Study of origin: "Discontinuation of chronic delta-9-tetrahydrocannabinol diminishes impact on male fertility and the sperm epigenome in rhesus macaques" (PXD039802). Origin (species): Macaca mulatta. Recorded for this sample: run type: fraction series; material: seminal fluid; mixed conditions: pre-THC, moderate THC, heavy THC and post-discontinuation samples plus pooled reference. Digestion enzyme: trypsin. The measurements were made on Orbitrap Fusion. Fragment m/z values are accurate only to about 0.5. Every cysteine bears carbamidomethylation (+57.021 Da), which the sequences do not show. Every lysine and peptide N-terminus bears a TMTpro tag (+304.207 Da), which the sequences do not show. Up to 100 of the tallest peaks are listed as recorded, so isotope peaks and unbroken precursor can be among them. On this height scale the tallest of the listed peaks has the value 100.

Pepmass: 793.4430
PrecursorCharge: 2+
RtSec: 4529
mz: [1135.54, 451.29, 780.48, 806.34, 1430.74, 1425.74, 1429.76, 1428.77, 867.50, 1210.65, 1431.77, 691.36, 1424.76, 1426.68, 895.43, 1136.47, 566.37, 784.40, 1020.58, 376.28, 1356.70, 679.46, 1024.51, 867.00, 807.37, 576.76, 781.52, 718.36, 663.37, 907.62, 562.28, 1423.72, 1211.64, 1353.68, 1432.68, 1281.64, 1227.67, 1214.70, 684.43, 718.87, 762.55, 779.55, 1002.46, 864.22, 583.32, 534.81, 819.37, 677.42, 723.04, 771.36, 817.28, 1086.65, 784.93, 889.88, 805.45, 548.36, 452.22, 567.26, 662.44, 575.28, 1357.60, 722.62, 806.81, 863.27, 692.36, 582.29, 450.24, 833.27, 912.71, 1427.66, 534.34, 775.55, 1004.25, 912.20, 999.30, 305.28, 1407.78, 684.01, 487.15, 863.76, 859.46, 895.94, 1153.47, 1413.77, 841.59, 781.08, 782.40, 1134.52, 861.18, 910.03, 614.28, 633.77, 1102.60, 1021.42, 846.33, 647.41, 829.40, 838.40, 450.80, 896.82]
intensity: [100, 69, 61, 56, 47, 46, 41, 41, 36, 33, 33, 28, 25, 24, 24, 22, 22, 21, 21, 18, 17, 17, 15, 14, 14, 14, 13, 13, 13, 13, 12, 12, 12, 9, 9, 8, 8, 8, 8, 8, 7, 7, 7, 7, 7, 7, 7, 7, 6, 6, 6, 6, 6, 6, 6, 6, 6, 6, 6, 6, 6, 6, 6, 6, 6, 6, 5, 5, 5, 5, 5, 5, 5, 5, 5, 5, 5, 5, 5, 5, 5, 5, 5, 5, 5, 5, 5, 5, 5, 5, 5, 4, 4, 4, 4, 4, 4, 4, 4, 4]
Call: AWEDTLDK
Conf.: 99%
Molecular formula: C59[13C]14H114N12[15N]4O22
Calculated mass: 1584.8645 Da
Mass error: +4.4 ppm
Backbone bonds with an ion: 7 of 7
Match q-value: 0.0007
Organism: Macaca mulatta
Stretches of unproven order: none
Annotated peaks:
ion	m/z
y1	451.29
y2	566.37
y3	679.46
y4	780.48
y5	895.43
y6	1024.51
y7	1210.65
b1	376.28
b2	562.28
b3	691.36
b4	806.34
b6	1020.58
b7	1135.54
y2-H2O	548.36
y3-NH3	662.44
y4-H2O	762.55
b6-H2O	1002.46
a2	534.34
a3	663.37
prec-H2O²⁺	784.40
y1 M+1	452.22
y2 M+1	567.26
b3 M+1	692.36
b6 M+1	1021.42
b7 M+1	1136.47
y7 M+1	1211.64